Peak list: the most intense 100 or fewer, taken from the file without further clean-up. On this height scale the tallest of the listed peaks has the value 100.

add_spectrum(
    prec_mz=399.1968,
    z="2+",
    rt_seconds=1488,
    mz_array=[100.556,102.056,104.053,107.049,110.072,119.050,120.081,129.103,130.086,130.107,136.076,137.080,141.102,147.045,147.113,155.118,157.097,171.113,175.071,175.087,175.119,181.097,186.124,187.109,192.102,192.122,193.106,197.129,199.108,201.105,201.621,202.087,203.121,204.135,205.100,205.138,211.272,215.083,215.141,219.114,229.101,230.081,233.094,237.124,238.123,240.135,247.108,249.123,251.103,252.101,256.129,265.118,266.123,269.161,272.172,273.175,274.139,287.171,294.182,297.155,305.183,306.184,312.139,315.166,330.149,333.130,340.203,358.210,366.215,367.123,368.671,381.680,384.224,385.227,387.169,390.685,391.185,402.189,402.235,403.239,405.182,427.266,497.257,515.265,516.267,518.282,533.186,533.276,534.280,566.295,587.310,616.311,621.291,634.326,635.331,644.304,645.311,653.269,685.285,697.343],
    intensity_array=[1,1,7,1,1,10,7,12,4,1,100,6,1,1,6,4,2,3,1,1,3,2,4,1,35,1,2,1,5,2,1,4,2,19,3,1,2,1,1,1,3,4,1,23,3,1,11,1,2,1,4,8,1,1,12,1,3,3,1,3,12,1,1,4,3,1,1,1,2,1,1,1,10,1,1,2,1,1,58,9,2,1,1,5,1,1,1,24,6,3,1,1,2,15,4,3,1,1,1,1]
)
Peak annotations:
  104.053 M immonium
  129.103 y1-H2O+
  130.086 y1-NH3+
  130.107 y1-H2O+ 13C
  136.076 Y immonium
  137.080 Y immonium 13C
  147.113 y1+
  171.113 internal PT-CO
  181.097 internal PT-H2O
  186.124 y2-H2O+
  187.109 y2-NH3+
  199.108 internal PT
  201.105 internal MP-CO
  201.621 y4++
  204.135 y2+
  205.100 internal TM-CO
  205.138 y2+ 13C
  215.083 internal TM-H2O
  229.101 internal MP
  233.094 internal TM
  237.124 a2+
  247.108 b2-H2O+
  256.129 internal PTG
  265.118 b2+
  266.123 b2+ 13C
  287.171 y3-H2O+
  305.183 y3+
  306.184 y3+ 13C
  312.139 internal TMP-H2O
  330.149 internal TMP
  384.224 y4-H2O+
  385.227 y4-H2O+ 13C
  387.169 internal MPTG
  390.685 precursor-NH3++
  391.185 precursor-NH3++ 13C
  402.235 y4+
  403.239 y4+ 13C
  515.265 y5-H2O+
  516.267 y5-H2O+ 13C
  533.276 y5+
  534.280 y5+ 13C
  616.311 y6-H2O+
  634.326 y6+
  635.331 y6+ 13C
Proposed sequence: YTMPTGK (prob. 0.99)
PTMs: none | Chemical formula: C35H56N8O11S | Precursor mass error: +0.2 ppm | Matched intensity: 73% | Observed mass: 796.379 Da | Order taken from the database: none

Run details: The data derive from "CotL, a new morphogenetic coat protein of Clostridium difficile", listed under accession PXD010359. The material is from Clostridioides difficile 630. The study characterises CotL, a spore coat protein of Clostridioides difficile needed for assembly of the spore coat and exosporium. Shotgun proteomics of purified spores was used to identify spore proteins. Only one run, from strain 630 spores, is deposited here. Sample details: strain: 630; material: spores; extract: total spore proteins, urea 8 M. Proteins were subjected to digestion with trypsin. MS/MS on Q Exactive HF, fragmentation by HCD.